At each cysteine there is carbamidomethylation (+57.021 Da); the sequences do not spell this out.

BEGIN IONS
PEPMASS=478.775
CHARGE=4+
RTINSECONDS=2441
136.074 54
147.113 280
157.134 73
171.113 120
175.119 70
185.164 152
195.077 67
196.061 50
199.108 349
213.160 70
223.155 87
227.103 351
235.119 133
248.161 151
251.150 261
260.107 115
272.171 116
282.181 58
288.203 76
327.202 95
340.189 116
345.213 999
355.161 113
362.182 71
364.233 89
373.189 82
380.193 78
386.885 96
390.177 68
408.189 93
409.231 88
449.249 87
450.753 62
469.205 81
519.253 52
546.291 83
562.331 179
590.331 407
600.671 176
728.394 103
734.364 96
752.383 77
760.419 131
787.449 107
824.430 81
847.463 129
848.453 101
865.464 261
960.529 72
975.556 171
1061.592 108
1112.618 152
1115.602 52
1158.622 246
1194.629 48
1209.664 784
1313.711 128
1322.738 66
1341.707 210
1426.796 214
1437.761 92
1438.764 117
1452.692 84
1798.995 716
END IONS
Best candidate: IPELHLPHKNQFIPTK (confidence 99%)
Modified residues: none
Molecular formula: C90H142N24O22
Intensity explained: 61%
Bonds covered: 10 of 15
Source protein: Uncharacterized protein (SMACR_12071, A0A8S8ZY69)
Precursor neutral mass: 1911.071 Da
Order not fixed by the main ion series: P2-E3, L4-H5, N10-I13
Marked peaks: 147.113 -> y1+ | 248.161 -> y2+ | 345.213 -> y3+ | 847.463 -> y7+ | 975.556 -> y8+ | 1112.618 -> y9+ | 1209.664 -> y10+ | 1322.738 -> y11+ | 1798.995 -> y15+ | 340.189 -> b3+ | 590.331 -> b5+ | 327.202 -> y3-H2O+ | 1437.761 -> b12-NH3+ | 562.331 -> a5+ | 171.113 -> int(PT-CO) | 199.108 -> int(PT) | 223.155 -> int(LH-CO) | 227.103 -> int(PE) | 235.119 -> int(PH) | 251.150 -> int(LH) | 362.182 -> int(ELH-H2O) | 364.233 -> int(LHL) | 380.193 -> int(ELH) | 390.177 -> int(NQF) | 752.383 -> int(PHKNQF) | 1438.764 -> b12-NH3+ 13C

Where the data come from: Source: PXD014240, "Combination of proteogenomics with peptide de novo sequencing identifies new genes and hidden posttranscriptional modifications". Sample source (organism): Sordaria macrospora. Conditions of this sample: strain: R19027 (wild type); genotype: wild type; genome: PRJNA391581; material: mycelium; time: 7 days; medium: BMM liquid medium; method: trypsin digestion, pH 8. Digestion: trypsin.